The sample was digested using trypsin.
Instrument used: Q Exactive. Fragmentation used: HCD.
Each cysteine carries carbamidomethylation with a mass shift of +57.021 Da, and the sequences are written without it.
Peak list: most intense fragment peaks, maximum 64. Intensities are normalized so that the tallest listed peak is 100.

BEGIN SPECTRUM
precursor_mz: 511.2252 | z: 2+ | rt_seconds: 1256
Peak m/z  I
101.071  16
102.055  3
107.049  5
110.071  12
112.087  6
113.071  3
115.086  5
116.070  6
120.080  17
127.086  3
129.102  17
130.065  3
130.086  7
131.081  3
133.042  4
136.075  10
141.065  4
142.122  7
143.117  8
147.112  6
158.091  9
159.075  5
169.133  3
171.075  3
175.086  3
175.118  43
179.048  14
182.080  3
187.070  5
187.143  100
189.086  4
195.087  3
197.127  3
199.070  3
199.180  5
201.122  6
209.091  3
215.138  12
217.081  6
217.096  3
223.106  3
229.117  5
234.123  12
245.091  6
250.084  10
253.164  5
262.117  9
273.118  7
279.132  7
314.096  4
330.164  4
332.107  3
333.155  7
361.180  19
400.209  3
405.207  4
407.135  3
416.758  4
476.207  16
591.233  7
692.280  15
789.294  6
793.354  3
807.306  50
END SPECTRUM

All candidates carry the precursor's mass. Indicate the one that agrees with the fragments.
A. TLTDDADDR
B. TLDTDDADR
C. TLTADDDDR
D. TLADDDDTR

Best fit: B
Looking at matched b and y ions, we get 5 for A, 8 for B, 3 for C and 3 for D.

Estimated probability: 0.99
Interpreted peaks:
mz,ion
112.09,imm(R-17)
158.09,y1-17
159.08,int DA-28
175.12,y1
187.07,int DA
187.14,a2
189.09,int DT-28
197.13,b2-18
199.07,int DT-18
201.12,int LD-28
215.14,b2
217.08,int DT
229.12,int LD
273.12,y2-17
314.10,int DTD-18
330.16,b3
332.11,int DTD
361.18,y3
476.21,y4
591.23,y5
692.28,y6
789.29,y7-18
807.31,y7